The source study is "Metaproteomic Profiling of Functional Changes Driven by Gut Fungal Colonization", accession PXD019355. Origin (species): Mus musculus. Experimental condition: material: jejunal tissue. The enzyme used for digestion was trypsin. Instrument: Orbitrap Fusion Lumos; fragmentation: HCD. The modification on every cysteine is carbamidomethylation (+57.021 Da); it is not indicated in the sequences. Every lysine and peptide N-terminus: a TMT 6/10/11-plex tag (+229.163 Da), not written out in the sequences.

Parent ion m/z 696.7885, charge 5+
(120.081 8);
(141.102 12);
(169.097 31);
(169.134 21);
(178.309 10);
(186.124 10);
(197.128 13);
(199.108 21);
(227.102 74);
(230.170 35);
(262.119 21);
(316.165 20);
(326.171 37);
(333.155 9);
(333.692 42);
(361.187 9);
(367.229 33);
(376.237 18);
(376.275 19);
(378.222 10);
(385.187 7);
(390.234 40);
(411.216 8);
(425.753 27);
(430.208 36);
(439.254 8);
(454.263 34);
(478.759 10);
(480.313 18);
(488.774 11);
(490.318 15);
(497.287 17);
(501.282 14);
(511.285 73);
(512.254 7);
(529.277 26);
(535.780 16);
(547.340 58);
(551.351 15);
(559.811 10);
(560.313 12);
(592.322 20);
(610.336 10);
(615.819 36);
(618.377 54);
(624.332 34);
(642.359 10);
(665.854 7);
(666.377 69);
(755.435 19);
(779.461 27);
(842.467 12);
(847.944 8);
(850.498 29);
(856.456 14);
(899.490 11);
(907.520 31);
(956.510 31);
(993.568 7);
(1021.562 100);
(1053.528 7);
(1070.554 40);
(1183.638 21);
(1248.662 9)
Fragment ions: 376.275 -> y1 +K, 490.318 -> y2 +N, 547.340 -> y3 +G, 618.377 -> y4 +A, 755.435 -> y5 +H, 378.222 -> y5²⁺, 842.467 -> y6 +S, 899.490 -> y7 +G, 956.510 -> y8 +G, 478.759 -> y8²⁺, 1070.554 -> y9 +N, 535.780 -> y9²⁺, 1183.638 -> y10 +I, 592.322 -> y10²⁺, 856.456 -> y15²⁺, 367.229 -> b1 +H, 480.313 -> b2 +I, 551.351 -> b3 +A, 666.377 -> b4 +D, 333.692 -> b4²⁺, 779.461 -> b5 +L, 390.234 -> b5²⁺, 850.498 -> b6 +A, 425.753 -> b6²⁺, 907.520 -> b7 +G, 454.263 -> b7²⁺, 1021.562 -> b8 +N, 511.285 -> b8²⁺, 559.811 -> b9²⁺ +P, 624.332 -> b10²⁺ +E, 1053.528 -> y9-NH3, 847.944 -> y15-NH3²⁺, 615.819 -> b10-NH3²⁺, 993.568 -> a8, 141.102 -> int(PA-CO), 169.097 -> int(PA), 169.134 -> int(PV-CO), 197.128 -> int(PV), 199.108 -> int(PE-CO), 227.102 -> int(PE), 262.119 -> int(FN), 316.165 -> int(PAF), 326.171 -> int(PEV), 333.155 -> int(AFN), 361.187 -> int(FNV), 430.208 -> int(PAFN), 439.254 -> int(PEVI), 529.277 -> int(PAFNV), 642.359 -> int(PAFNVI), 120.081 -> F immonium, 230.170 -> intact tag, 560.313 -> b9²⁺+i
Interpretation: HIADLAGNPEVILPVPAFNVINGGSHAGNK
Confidence: 99%
Formula: C151[13C]8H253N41[15N]2O44
Mass error: -0.8 ppm
Matched intensity: 92%
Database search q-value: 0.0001
Precursor neutral mass: 3478.906 Da
Residues the ladder does not order: V11-V15, P16-V20